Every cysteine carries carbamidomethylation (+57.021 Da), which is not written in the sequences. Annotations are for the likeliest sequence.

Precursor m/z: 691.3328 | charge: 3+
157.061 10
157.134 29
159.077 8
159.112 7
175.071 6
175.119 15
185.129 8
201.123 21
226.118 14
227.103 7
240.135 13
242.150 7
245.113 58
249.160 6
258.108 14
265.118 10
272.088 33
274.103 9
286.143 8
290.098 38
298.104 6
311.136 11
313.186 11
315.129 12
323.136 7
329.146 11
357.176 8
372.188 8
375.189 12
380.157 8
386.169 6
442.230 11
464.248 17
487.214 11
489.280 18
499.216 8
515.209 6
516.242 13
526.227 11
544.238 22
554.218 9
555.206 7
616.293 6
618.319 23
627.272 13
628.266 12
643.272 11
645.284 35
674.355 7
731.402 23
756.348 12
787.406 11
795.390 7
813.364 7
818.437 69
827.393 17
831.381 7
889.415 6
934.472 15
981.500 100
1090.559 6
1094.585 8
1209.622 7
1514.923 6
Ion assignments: 245.11 is y2 | 157.13 is a2 | 827.39 is b8 | 756.35 is b7 | 442.23 is b4 | 313.19 is b3 | 185.13 is b2 | 227.10 is y2-H2O | 616.29 is y5
Peptide candidates:
1. AIQEAQDAVASVTGDNKEPE [90%]
Elemental formula: C85H138N24O36 | Precursor error: +2.9 ppm | Organism: Madurella mycetomatis | Observed mass: 2070.977 Da | Order not fixed by the main ion series: A1-I2, A5-D7, V9-D15, N16-E18, P19-E20

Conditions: The sample material stems from Madurella mycetomatis. Experimental condition: strain: MM55; material: mycelia; treatment: iron limitation; time: 7 days; medium: iron-deplete yeast nitrogen base with glucose and glutamine, pH 6.5; extract: SDS lysate, FASP tryptic digest. The peptides result from digestion with trypsin. Setup: Q Exactive, HCD.